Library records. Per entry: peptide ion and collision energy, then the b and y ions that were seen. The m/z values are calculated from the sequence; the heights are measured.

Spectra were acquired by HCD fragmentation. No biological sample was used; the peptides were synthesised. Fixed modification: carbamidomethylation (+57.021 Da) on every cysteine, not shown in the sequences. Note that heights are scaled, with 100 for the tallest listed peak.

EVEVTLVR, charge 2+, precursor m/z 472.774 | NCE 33
m/z 175.119 I 67 y1,
m/z 229.118 I 23 b2,
m/z 244.663 I 2 y4 2+,
m/z 274.187 I 21 y2,
m/z 358.161 I 6 b3,
m/z 387.271 I 26 y3,
m/z 488.319 I 100 y4,
m/z 587.388 I 63 y5,
m/z 716.430 I 98 y6,
m/z 815.499 I 4 y7

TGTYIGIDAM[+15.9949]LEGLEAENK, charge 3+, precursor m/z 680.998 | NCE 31
m/z 131.081 I 26 y2 2+,
m/z 147.113 I 100 y1,
m/z 159.076 I 25 b2,
m/z 231.121 I 12 y4 2+,
m/z 260.124 I 36 b3,
m/z 261.156 I 51 y2,
m/z 423.187 I 28 b4,
m/z 445.217 I 2 y8 2+,
m/z 536.271 I 7 b5,
m/z 590.278 I 27 y5,
m/z 593.293 I 5 b6,
m/z 610.795 I 5 y11 2+,
m/z 703.362 I 19 y6,
m/z 760.384 I 49 y7,
m/z 821.404 I 5 b8,
m/z 889.426 I 35 y8,
m/z 970.469 I 3 y18 2+,
m/z 1002.510 I 36 y9,
m/z 1149.546 I 11 y10,
m/z 1448.694 I 10 y13

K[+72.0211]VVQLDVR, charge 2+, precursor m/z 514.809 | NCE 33
m/z 175.119 I 12 y1,
m/z 274.187 I 61 y2,
m/z 300.192 I 22 b2,
m/z 365.216 I 1 y6 2+,
m/z 389.214 I 6 y3,
m/z 399.260 I 9 b3,
m/z 502.298 I 8 y4,
m/z 527.319 I 2 b4,
m/z 630.357 I 27 y5,
m/z 640.403 I 1 b5,
m/z 729.425 I 100 y6,
m/z 755.430 I 1 b6,
m/z 828.494 I 23 y7

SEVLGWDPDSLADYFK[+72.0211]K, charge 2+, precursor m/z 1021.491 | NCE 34
m/z 147.113 I 6 y1,
m/z 217.082 I 100 b2,
m/z 316.150 I 72 b3,
m/z 347.229 I 28 y2,
m/z 429.234 I 5 b4,
m/z 486.256 I 6 b5,
m/z 494.297 I 21 y3,
m/z 628.314 I 5 y10 2+,
m/z 657.361 I 28 y4,
m/z 672.335 I 3 b6,
m/z 772.388 I 19 y5,
m/z 787.362 I 2 b7,
m/z 843.425 I 19 y6,
m/z 884.415 I 1 b8,
m/z 956.509 I 6 y7,
m/z 1043.541 I 18 y8,
m/z 1158.568 I 6 y9,
m/z 1255.620 I 71 y10,
m/z 1370.647 I 21 y11,
m/z 1556.727 I 5 y12,
m/z 1613.748 I 13 y13,
m/z 1726.832 I 2 y14

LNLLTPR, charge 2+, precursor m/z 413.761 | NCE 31
m/z 175.119 I 38 y1,
m/z 228.134 I 97 b2,
m/z 272.172 I 25 y2,
m/z 300.197 I 2 y5 2+,
m/z 341.218 I 14 b3,
m/z 357.219 I 8 y6 2+,
m/z 373.219 I 66 y3,
m/z 454.302 I 1 b4,
m/z 486.303 I 79 y4,
m/z 555.350 I 5 b5,
m/z 599.388 I 100 y5,
m/z 713.430 I 52 y6

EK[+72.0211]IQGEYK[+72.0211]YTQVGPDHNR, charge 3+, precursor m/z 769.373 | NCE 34
m/z 175.119 I 39 y1,
m/z 289.162 I 7 y2,
m/z 319.654 I 3 y5 2+,
m/z 330.166 I 48 b2,
m/z 348.165 I 6 y6 2+,
m/z 397.699 I 3 y7 2+,
m/z 426.221 I 40 y3,
m/z 443.250 I 14 b3,
m/z 512.252 I 3 y9 2+,
m/z 541.248 I 5 y4,
m/z 638.300 I 22 y5,
m/z 693.842 I 7 y11 2+,
m/z 695.322 I 100 y6,
m/z 757.373 I 4 b6,
m/z 775.373 I 9 y12 2+,
m/z 794.390 I 36 y7,
m/z 868.405 I 16 y14 2+,
m/z 920.436 I 5 b7,
m/z 922.449 I 21 y8,
m/z 932.435 I 6 y15 2+,
m/z 988.977 I 9 y16 2+,
m/z 1023.497 I 46 y9,
m/z 1120.552 I 5 b8,
m/z 1186.560 I 43 y10,
m/z 1386.676 I 10 y11,
m/z 1549.739 I 4 y12,
m/z 1735.803 I 6 y14